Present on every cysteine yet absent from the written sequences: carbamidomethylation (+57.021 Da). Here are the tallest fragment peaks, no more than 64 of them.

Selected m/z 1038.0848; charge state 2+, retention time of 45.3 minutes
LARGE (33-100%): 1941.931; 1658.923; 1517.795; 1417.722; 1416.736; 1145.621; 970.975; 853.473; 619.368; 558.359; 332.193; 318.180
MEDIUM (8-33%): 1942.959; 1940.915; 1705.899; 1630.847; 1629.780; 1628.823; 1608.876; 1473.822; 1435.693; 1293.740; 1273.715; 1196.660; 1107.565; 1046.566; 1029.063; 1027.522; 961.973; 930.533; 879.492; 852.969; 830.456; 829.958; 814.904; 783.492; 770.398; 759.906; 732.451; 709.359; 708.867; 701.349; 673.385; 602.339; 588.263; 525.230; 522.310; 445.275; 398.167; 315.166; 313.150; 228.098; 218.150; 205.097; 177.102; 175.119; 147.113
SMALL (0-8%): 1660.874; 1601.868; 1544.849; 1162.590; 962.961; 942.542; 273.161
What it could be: {"GFLVGGASLKPEFVDIINAK": "almost certain"}
PTMs: none
Monoisotopic mass: 2074.1463 Da
Precursor mass error: +4.2 ppm
Matched intensity: 41%
Neutral mass: 2074.155 Da
Order not shown by the fragments: G1-F2, S8-L9, P11-V14
Assigned peaks: y(1) at 147.113, a(2) at 177.102, b(2) at 205.097, y(2) at 218.150, y(3)-NH3 at 315.166, b(3) at 318.180, y(3) at 332.193, y(4) at 445.275, y(5) at 558.359, internal PEFVD at 588.263, b(7) at 602.339, y(6) at 673.385, internal PEFVDI at 701.349, y(16)²⁺ at 829.958, y(17)²⁺ at 879.492, b(10) at 930.533, prec-H2O²⁺ at 1029.063, y(10) at 1145.621, y(11) at 1273.715, y(13) at 1473.822, b(15) at 1517.795, y(14) at 1544.849, y(15) at 1601.868, y(16) at 1658.923

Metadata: In terms of species, the sample is from Homo sapiens. Recorded for this sample: run type: fraction series; strain: MHCC97H; material: cells; health: hepatocellular carcinoma; method: Q Exactive, data-dependent LC-MS/MS; fraction: fraction 12. These are HCD spectra.